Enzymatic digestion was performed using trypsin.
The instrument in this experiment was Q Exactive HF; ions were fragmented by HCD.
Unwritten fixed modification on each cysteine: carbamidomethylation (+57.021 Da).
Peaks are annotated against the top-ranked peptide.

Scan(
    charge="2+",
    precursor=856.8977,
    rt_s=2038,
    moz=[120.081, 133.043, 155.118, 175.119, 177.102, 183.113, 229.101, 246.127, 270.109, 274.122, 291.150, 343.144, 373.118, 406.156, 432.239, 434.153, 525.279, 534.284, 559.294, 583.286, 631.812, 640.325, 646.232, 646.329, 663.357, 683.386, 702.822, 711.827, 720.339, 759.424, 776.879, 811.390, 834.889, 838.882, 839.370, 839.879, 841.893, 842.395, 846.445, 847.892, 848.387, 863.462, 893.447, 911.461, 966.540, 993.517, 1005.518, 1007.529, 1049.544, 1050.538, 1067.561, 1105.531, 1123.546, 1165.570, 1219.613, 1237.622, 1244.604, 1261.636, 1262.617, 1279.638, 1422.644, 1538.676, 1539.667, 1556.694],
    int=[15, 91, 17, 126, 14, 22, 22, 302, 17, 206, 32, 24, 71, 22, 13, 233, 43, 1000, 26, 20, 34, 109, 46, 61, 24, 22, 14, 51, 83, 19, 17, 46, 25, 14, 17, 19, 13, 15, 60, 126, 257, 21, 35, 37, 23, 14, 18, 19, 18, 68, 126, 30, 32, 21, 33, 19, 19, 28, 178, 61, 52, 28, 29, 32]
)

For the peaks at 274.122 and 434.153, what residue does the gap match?
The spacing of 160.031 matches cysteine (C) with carbamidomethylation, whose residue mass is 160.031.

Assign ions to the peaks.
120.081 imm F
133.043 a1
175.119 y1
246.127 a2
270.109 int. PDG
274.122 b2
373.118 int. CPD
406.156 a3
432.239 y8^2
434.153 b3
525.279 y10-H2O^2
534.284 y10^2
559.294 y5-NH3
583.286 y11-NH3^2
631.812 y12-NH3^2
640.325 y12^2
646.232 b5
646.329 y6-NH3
663.357 y6
711.827 y13-NH3^2
720.339 y13^2
776.879 y14^2
846.445 y8-NH3
847.892 p-H2O^2
848.387 p-NH3^2
993.517 y9-NH3
1049.544 y10-H2O
1050.538 y10-NH3
1067.561 y10
1165.570 y11-NH3
1261.636 y12-H2O
1262.617 y12-NH3
1279.638 y12
1422.644 y13-NH3
1538.676 b14
1539.667 b14 iso1

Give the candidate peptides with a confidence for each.
CLCPDGFSLSSTGRR, probability 99%

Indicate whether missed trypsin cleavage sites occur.
Yes; the enzyme missed 1, after R14.

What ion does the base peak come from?
m/z: 534.284 | Ion: y10^2 | Description: the last 10 residues (GFSLSSTGRR), charge 2+